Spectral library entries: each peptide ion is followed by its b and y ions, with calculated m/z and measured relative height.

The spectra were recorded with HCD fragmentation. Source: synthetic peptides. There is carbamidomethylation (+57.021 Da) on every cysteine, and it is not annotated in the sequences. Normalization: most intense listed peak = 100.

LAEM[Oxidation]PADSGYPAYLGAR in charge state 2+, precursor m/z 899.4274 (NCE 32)
- (175.119,5) (y1)
- (185.128,25) (b2)
- (246.156,1) (y2)
- (303.178,10) (y3)
- (314.171,42) (b3)
- (416.262,8) (y4)
- (461.206,18) (b4)
- (558.259,1) (b5)
- (579.325,5) (y5)
- (629.296,2) (b6)
- (650.362,3) (y6)
- (669.328,15) (y13^2)
- (742.846,5) (y14^2)
- (744.323,1) (b7)
- (747.415,53) (y7)
- (831.355,1) (b8)
- (888.377,1) (b9)
- (910.478,6) (y8)
- (967.500,19) (y9)
- (1051.440,1) (b10)
- (1054.532,36) (y10)
- (1169.559,23) (y11)
- (1240.596,11) (y12)
- (1337.648,100) (y13)
- (1484.684,2) (y14)
- (1613.726,1) (y15)

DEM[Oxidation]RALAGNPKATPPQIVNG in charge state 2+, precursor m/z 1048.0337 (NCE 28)
- (627.346,6) (y6)
- (724.399,100) (y7)
- (803.372,6) (b7)
- (825.446,16) (y8)
- (847.420,6) (b16^2)
- (860.393,4) (b8)
- (903.962,25) (b17^2)
- (925.999,8) (y18^2)
- (953.496,31) (b18^2)
- (974.436,19) (b9)
- (990.520,11) (y19^2)
- (1010.518,17) (b19^2)
- (1121.631,11) (y11)
- (1270.621,9) (b12)
- (1371.669,18) (b13)

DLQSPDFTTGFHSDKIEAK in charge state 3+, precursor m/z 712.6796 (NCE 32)
- (147.113,16) (y1)
- (218.150,37) (y2)
- (229.118,42) (b2)
- (347.193,13) (y3)
- (357.177,26) (b3)
- (444.209,16) (b4)
- (460.277,8) (y4)
- (464.248,7) (y8^2)
- (588.372,10) (y5)
- (616.817,14) (y11^2)
- (667.341,18) (y12^2)
- (740.875,39) (y13^2)
- (790.430,20) (y7)
- (798.389,17) (y14^2)
- (846.915,100) (y15^2)
- (890.431,57) (y16^2)
- (904.405,5) (b8)
- (927.489,22) (y8)
- (954.460,7) (y17^2)
- (1074.558,7) (y9)
- (1131.579,20) (y10)
- (1232.627,17) (y11)
- (1333.675,13) (y12)
- (1480.743,6) (y13)

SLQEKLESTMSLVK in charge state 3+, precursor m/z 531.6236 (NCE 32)
- (147.113,83) (y1)
- (201.123,100) (b2)
- (246.181,38) (y2)
- (446.297,18) (y4)
- (568.323,38) (y10^2)
- (577.338,48) (y5)
- (632.844,40) (y11^2)
- (696.874,40) (y12^2)
- (765.417,83) (y7)
- (894.460,77) (y8)
- (1007.544,51) (y9)

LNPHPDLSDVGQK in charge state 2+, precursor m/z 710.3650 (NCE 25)
- (147.113,3) (y1)
- (228.134,7) (b2)
- (275.171,1) (y2)
- (332.193,3) (y3)
- (431.261,13) (y4)
- (462.246,17) (b4)
- (546.288,1) (y5)
- (548.275,6) (y10^2)
- (596.801,100) (y11^2)
- (633.320,1) (y6)
- (637.312,1) (b12^2)
- (653.823,6) (y12^2)
- (674.326,1) (b6)
- (746.404,2) (y7)
- (861.431,2) (y8)
- (958.484,54) (y9)
- (989.469,9) (b9)
- (1088.537,3) (b10)
- (1095.543,2) (y10)
- (1145.559,1) (b11)
- (1192.596,8) (y11)
- (1273.617,3) (b12)

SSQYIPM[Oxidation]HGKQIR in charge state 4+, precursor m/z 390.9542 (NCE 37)
- (175.071,15) (b2)
- (175.119,33) (y1)
- (288.203,10) (y2)
- (303.130,16) (b3)
- (328.180,4) (y8^3)
- (369.722,72) (y6^2)
- (443.240,14) (y7^2)
- (466.193,11) (b4)
- (491.766,23) (y8^2)
- (544.357,16) (y4)
- (601.378,100) (y5)
- (738.437,74) (y6)
- (885.472,2) (y7)
- (982.525,2) (y8)

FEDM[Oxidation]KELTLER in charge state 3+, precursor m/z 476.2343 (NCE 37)
- (175.119,59) (y1)
- (277.118,15) (b2)
- (304.162,24) (y2)
- (392.145,9) (b3)
- (417.246,46) (y3)
- (444.761,13) (y7^2)
- (518.293,100) (y4)
- (539.181,2) (b4)
- (575.792,2) (y9^2)
- (631.377,94) (y5)
- (640.314,2) (y10^2)
- (667.276,2) (b5)
- (760.420,96) (y6)
- (796.318,4) (b6)
- (888.515,31) (y7)